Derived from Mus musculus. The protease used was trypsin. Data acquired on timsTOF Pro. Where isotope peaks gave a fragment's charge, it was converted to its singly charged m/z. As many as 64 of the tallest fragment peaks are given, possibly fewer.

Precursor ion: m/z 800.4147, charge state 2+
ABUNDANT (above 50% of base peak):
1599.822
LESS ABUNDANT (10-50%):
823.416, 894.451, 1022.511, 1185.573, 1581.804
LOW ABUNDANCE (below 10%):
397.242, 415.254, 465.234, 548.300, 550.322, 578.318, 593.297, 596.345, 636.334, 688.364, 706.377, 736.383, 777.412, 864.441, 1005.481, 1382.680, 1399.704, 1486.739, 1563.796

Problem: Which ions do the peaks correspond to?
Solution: parent 1599.822; y9 894.451; y10 1022.511; y8 823.416; y11 1185.573; y12 1399.704; b4 578.318; y13 1486.739; b5 706.377; b3 415.254; b6 777.412; b3-H2O 397.242; y7 736.383; a4 550.322; internal SK(+86.04)Y 465.234; b7 864.441; b5-H2O 688.364; y5 548.300; y10-NH3 1005.481; internal SK(+86.04)YQ 593.297; y12-NH3 1382.680

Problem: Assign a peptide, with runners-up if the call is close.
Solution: LSK(+86.04)YQASTSNTVSK
Estimated probability: 90%

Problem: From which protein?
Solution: Caveolae-associated protein 2 (Cavin2, Q63918), residues 100 to 113.

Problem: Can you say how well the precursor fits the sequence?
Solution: The calculated m/z is 800.4149, so the error is -0.2 ppm.